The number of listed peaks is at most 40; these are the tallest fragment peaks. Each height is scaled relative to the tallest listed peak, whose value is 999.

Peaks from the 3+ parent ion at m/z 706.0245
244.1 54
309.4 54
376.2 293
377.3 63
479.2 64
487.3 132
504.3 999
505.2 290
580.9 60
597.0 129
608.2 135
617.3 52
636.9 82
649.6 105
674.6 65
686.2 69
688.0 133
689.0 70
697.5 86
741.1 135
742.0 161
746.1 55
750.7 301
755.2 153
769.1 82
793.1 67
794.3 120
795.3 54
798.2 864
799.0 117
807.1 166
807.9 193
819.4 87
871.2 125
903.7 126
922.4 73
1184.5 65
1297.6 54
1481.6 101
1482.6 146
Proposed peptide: FYPAEWQDFLDSLQK(tmt), almost certain, 99%
Monoisotopic mass: 2115.0516 Da
Precursor mass error: +0.0 ppm
Measured neutral mass: 2115.052 Da
Fragment matches: 309.4 y3^2+ | 376.2 y1 | 377.3 y1 13C | 479.2 b4 | 487.3 y2-NH3 | 504.3 y2 | 505.2 y2 13C | 608.2 b5 | 617.3 y3 | 649.6 b10^2+ | 750.7 b12^2+ | 755.2 y10^2+ | 794.3 b6 | 795.3 b6 13C | 798.2 b13-H2O^2+ | 807.1 b13^2+ | 819.4 y5 | 871.2 b14^2+ | 903.7 y13^2+ | 922.4 b7 | 1184.5 b9 | 1297.6 b10 | 1481.6 b12-H2O | 1482.6 b12-NH3

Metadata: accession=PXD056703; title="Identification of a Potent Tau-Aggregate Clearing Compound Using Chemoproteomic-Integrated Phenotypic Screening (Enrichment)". The sample was obtained from Homo sapiens. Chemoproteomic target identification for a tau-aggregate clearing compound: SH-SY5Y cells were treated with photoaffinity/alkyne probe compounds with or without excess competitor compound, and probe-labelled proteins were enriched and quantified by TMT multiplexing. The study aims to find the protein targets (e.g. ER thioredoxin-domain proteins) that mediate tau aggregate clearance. Sample details: strain: SH-SY5Y; material: cell lysate; extract: streptavidin enrichment of probe-labelled proteins. The proteins underwent trypsin digestion. Setup: Orbitrap Fusion Lumos, CID. Fragment tolerance: 0.5 m/z.